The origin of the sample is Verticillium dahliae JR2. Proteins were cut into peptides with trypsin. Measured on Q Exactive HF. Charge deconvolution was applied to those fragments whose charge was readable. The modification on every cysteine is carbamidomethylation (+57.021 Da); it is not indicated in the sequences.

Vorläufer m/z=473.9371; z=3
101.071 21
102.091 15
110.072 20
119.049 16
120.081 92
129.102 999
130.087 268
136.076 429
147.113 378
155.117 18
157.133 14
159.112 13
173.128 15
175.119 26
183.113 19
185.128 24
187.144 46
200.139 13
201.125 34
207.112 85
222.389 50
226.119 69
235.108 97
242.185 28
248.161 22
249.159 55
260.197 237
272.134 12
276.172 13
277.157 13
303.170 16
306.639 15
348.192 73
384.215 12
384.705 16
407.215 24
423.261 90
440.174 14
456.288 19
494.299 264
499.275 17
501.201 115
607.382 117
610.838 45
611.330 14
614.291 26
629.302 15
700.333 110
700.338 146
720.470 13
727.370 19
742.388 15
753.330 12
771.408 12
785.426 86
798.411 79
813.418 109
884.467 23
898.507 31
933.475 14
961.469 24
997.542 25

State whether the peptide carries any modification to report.
No, none to report.

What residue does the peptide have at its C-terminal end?
The residue is lysine (K).

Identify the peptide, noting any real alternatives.
AKDRNDLIAYLK (prob. 0.99)

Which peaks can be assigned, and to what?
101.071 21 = ?
102.091 15 = ?
110.072 20 = ?
119.049 16 = ?
120.081 92 = ?
129.102 999 = y1-H2O
130.087 268 = y1-NH3
136.076 429 = Imm-Y
147.113 378 = y1
155.117 18 = ?
157.133 14 = internal IA-CO
159.112 13 = ?
173.128 15 = ?
175.119 26 = ?
183.113 19 = b2-NH3
185.128 24 = internal IA
187.144 46 = ?
200.139 13 = b2
201.125 34 = ?
207.112 85 = internal AY-CO
222.389 50 = ?
226.119 69 = ?
235.108 97 = internal AY
242.185 28 = y2-H2O
248.161 22 = ?
249.159 55 = internal YL-CO
260.197 237 = y2
272.134 12 = internal DR
276.172 13 = ?
277.157 13 = internal YL
303.170 16 = ?
306.639 15 = ?
348.192 73 = internal IAY
384.215 12 = ?
384.705 16 = ?
407.215 24 = b7++
423.261 90 = y3
440.174 14 = ?
456.288 19 = ?
494.299 264 = y4
499.275 17 = b9++
501.201 115 = ?
607.382 117 = y5
610.838 45 = y10++
611.330 14 = ?
614.291 26 = ?
629.302 15 = ?
700.333 110 = ?
700.338 146 = b6
720.470 13 = y6
727.370 19 = ?
742.388 15 = ?
753.330 12 = ?
771.408 12 = ?
785.426 86 = a7
798.411 79 = ?
813.418 109 = b7
884.467 23 = ?
898.507 31 = ?
933.475 14 = ?
961.469 24 = ?
997.542 25 = b9

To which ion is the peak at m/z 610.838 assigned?
The ion at m/z 610.838 is y10++, corresponding to the last 10 residues (DRNDLIAYLK), charge 2+.

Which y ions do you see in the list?
y1, y2, y3, y4, y5, y6 and y10.